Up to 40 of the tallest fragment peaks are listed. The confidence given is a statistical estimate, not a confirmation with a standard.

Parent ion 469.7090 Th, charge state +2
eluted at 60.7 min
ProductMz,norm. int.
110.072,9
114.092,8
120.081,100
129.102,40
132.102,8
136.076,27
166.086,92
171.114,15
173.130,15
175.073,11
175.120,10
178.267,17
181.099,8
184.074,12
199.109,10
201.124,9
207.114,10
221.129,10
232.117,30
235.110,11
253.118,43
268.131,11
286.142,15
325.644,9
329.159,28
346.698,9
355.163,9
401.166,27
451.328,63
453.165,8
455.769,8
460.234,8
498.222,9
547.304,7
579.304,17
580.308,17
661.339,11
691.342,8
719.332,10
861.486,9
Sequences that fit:
  LGDDPTSSF (99%)
Monoisotopic mass: 937.4029 Da
Error: +0.6 ppm
Cleavages seen: 6 of 8
Measured neutral mass: 937.403 Da
Order not fixed by the main ion series: L1-G2, T6-S7
Peak identities: 120.081 Imm-F; 166.086 y1; 253.118 y2; 401.166 b4; 171.114 b2; 286.142 b3; 235.110 y2-H2O; 268.131 b3-H2O; 175.073 internal SS; 199.109 internal PT; 498.222 b5; 181.099 internal PT-H2O

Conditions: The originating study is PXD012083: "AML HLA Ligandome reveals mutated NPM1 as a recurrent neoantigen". The sample was prepared from Homo sapiens. Recorded for this sample: clinical group: acute myeloid leukemia; extract: HLA-bound peptides (immunoprecipitation). The analysis was done without digesting the sample with a protease. Peptides were fragmented with HCD.